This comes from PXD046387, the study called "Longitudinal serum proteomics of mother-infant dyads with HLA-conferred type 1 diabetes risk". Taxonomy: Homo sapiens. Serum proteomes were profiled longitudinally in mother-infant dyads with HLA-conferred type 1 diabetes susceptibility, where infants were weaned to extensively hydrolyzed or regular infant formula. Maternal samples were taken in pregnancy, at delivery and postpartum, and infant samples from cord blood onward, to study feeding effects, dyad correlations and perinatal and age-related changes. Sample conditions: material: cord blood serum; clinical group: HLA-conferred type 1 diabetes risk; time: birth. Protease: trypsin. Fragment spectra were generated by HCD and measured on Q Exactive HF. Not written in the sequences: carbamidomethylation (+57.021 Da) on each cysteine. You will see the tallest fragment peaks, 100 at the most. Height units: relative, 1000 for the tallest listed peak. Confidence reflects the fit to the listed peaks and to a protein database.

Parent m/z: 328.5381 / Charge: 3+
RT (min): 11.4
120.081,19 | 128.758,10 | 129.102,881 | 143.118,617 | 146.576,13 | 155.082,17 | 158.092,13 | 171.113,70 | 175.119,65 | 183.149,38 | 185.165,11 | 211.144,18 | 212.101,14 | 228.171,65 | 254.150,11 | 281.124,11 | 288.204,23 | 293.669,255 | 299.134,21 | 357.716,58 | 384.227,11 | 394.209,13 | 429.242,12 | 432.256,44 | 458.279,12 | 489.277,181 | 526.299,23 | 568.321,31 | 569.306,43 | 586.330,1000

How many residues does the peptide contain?
10 residues long.

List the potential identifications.
- GLVKPGGSLR, 0.99

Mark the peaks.
y1 +R (175.12), y2 +L (288.20), y4 +GS (432.26), y5 +G (489.28), y6 +P (586.33), y6 2+ (293.67), y7 2+ +K (357.72), b2 +GL (171.11), y1-NH3 (158.09), y6-H2O (568.32), y6-NH3 (569.31), a2 (143.12), int(PG) (155.08), int(PGG) (212.10), int(VK) (228.17), int(PGGS) (299.13)

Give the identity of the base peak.
The peak at m/z 586.330 is y6: the last 6 residues (PGGSLR), charge 1+.

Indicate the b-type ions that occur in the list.
b2.

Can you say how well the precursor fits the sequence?
Theory gives m/z 328.5381; the error is then +0.1 ppm.

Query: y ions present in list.
y1, y2, y4, y5, y6 and y7.